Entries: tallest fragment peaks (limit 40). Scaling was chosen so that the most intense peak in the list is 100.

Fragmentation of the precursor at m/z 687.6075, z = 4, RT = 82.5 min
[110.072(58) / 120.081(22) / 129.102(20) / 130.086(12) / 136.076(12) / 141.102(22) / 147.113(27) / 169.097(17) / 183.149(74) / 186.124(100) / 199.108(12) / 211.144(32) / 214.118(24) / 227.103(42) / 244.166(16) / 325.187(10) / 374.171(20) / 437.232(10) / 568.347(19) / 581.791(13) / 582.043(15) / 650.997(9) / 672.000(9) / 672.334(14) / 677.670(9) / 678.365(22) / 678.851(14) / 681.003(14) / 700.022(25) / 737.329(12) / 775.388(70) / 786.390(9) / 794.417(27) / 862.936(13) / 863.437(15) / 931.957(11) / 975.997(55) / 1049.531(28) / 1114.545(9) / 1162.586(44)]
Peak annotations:
  186.124 a2
  183.149 int(PL-CO)
  775.388 y18+++
  110.072 imm. H
  975.997 y15++
  1162.586 y18++
  227.103 int(PE)
  211.144 int(PL)
  1049.531 y16++
  147.113 y1
  794.417 y12++
  700.022 y16+++
  214.118 b2
  120.081 imm. F
  374.171 int(PEF)
  129.102 y1-H2O
  681.003 b17+++
  737.329 int(PEFPEH)
  130.086 y1-NH3
  199.108 int(PE-CO)
  136.076 imm. Y
  650.997 y15+++
Suggested sequence: NVPLPEFPEHPFQEEHLRQLYK
Estimated probability: 90%
Close rivals: nothing close
Mods: none
Calculated mass: 2746.3867 Da
Intensity explained: 75%
Cleavages seen: 7 of 21
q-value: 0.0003
Taxon: Mus musculus

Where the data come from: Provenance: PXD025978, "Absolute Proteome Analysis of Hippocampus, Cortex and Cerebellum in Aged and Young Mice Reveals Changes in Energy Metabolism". The sample under study is from Mus musculus. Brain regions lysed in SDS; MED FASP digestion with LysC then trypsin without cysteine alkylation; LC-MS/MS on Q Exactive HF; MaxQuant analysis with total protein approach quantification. Sample details: strain: C57BL/10J; extract: SDS lysate, MED FASP LysC and trypsin digest. Digest: trypsin. The peptide ions were fragmented by HCD; the mass spectrometer was Q Exactive HF.